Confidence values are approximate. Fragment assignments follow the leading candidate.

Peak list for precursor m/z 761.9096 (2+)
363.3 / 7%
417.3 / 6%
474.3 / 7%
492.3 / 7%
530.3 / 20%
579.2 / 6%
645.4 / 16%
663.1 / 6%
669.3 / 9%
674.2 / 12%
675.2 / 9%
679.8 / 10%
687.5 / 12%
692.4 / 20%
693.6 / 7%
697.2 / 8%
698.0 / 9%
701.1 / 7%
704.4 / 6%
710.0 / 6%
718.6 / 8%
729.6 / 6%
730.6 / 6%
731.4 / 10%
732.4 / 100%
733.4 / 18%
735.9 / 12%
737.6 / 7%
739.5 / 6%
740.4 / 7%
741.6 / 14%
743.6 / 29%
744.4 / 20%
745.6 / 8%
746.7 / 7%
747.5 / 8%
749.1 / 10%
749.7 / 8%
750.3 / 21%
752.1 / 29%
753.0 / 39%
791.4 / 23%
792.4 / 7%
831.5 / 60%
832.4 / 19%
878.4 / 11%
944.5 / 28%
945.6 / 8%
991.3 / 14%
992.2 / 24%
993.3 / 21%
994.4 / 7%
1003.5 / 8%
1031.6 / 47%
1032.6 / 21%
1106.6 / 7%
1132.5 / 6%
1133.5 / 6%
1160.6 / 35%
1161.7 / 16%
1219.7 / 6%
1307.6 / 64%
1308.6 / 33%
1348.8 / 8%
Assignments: 417.3 is y3, 530.3 is y4, 645.4 is y5, 732.4 is y6, 831.5 is y7, 944.5 is y8, 1031.6 is y9, 1160.6 is y10, 1307.6 is y11, 718.6 is y12++, 363.3 is b3, 492.3 is b4, 579.2 is b5, 692.4 is b6, 791.4 is b7, 878.4 is b8, 1106.6 is b10, 1219.7 is b11, 1348.8 is b12, 474.3 is b4-H2O, 753.0 is precursor-H2O++, 693.6 is b6 M+1, 733.4 is y6 M+1, 792.4 is b7 M+1, 832.4 is y7 M+1, 945.6 is y8 M+1, 1032.6 is y9 M+1, 1161.7 is y10 M+1, 1308.6 is y11 M+1
Possible peptides:
- SKFESLVSDLIER	firm, 99%
Modifications: none; Bonds covered: 12 of 12; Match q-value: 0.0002; Residues whose order the peaks leave open: none

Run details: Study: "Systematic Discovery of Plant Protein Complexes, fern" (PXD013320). Organism of origin: Ceratopteris richardii. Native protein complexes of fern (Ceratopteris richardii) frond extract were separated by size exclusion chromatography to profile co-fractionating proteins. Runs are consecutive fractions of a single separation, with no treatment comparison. Sample conditions: run type: fraction series; material: frond extract; extract: native extract, size exclusion chromatography. The protease used was trypsin. Tandem mass spectra were obtained on Orbitrap Fusion. Fragment m/z values are accurate only to about 0.5.